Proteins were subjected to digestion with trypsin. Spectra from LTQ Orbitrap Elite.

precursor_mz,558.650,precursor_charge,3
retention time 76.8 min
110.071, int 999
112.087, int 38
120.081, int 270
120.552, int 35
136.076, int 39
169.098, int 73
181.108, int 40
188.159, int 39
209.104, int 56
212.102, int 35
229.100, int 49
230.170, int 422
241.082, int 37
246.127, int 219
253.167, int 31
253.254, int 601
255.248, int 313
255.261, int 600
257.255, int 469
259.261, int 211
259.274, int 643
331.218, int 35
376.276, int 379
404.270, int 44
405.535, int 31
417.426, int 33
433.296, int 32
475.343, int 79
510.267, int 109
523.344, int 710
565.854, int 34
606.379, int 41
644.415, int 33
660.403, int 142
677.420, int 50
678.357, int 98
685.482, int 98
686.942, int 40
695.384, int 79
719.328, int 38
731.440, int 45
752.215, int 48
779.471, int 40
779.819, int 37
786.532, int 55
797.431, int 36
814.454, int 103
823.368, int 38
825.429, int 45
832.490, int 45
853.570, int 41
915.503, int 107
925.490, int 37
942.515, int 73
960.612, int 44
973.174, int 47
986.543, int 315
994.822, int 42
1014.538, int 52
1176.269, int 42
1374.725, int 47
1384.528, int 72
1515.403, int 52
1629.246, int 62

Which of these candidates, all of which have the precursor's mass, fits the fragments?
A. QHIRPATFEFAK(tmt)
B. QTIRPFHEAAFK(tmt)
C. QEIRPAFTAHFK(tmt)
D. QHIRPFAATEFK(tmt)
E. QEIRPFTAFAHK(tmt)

QEIRPAFTAHFK(tmt) (C).

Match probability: 99%
Peak assignments: {"110.07": "H immonium", "112.09": "R-NH3 immonium", "120.08": "F immonium", "230.17": "cleaved tag", "241.08": "b2-NH3", "376.28": "y1", "510.27": "b4-NH3", "523.34": "y2", "660.40": "y3", "678.36": "b6-NH3", "695.38": "b6", "731.44": "y4", "825.43": "b7-NH3", "832.49": "y5", "925.49": "b8-H2O", "986.54": "a9", "1014.54": "b9"}